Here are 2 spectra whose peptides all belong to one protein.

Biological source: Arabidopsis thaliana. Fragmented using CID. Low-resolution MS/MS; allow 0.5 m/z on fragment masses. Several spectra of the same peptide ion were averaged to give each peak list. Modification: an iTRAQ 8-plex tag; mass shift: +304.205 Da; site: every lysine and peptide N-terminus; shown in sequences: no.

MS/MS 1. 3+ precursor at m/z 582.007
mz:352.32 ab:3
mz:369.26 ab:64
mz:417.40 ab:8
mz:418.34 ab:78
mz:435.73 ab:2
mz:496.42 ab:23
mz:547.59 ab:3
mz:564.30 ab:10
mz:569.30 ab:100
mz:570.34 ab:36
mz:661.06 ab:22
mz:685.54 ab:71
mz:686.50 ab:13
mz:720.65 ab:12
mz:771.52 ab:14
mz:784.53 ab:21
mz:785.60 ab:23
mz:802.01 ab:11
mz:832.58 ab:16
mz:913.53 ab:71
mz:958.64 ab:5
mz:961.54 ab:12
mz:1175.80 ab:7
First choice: IPAVVEYVLSGHR, 99%
Peak labels: {"y(3)+ +GHR": 369.26, "y(5)+ +LS": 569.30, "b(1)+ +I": 418.34, "b(4)+ +PAV": 685.54, "b(5)+ +V": 784.53, "b(6)+ +E": 913.53, "b(8)+ +YV": 1175.80, "b(12)++": 785.60, "y(3)-NH3+": 352.32, "y(5)+ isotope": 570.34, "b(4)+ isotope": 686.50}

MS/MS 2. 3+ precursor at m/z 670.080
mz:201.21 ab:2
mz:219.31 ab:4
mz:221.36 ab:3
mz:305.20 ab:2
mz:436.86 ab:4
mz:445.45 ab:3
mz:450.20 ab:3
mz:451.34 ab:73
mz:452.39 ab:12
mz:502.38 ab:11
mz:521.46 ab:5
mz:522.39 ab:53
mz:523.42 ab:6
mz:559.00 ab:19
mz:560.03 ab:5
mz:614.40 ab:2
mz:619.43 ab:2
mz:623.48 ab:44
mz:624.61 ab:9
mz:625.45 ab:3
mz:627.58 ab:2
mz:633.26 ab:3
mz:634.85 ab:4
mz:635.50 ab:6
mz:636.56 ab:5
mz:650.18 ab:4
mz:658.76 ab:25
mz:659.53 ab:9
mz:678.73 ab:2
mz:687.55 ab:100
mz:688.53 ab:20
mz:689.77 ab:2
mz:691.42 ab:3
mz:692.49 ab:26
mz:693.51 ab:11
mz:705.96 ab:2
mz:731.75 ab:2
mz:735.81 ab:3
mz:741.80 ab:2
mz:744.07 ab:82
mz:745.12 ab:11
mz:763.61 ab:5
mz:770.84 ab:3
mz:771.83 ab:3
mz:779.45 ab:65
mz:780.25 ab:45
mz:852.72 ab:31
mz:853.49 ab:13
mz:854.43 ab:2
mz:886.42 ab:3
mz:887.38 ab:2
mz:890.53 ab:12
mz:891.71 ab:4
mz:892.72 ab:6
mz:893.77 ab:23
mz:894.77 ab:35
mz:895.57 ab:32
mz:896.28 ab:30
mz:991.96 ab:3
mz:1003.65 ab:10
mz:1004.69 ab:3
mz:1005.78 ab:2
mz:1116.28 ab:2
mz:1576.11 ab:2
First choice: TNVATVLLEAGLAK, 99%
Peak labels: {"y(1)+ +K": 451.34, "y(2)+ +A": 522.39, "y(3)+ +L": 635.50, "y(4)+ +G": 692.49, "y(5)+ +A": 763.61, "b(3)+ +TNV": 619.43, "b(6)+ +ATV": 890.53, "b(7)+ +L": 1003.65, "b(8)++ +L": 559.00, "b(9)++ +E": 623.48, "b(10)++ +A": 658.76, "b(11)++ +G": 687.55, "b(12)++ +L": 744.07, "b(13)++ +A": 779.45, "b(7)++ or b(2)-H2O+": 502.38, "y(1)+ isotope": 452.39, "y(2)+ isotope": 523.42, "y(4)+ isotope": 693.51, "b(6)+ isotope": 891.71, "b(7)+ isotope": 1004.69}

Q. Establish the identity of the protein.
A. Ribonuclease TUDOR 1 (TSN1, Q8VZG7).

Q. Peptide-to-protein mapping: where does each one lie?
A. IPAVVEYVLSGHR (589-601), TNVATVLLEAGLAK (668-681).

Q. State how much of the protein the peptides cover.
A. They account for 27 of the protein's 991 residues (3%).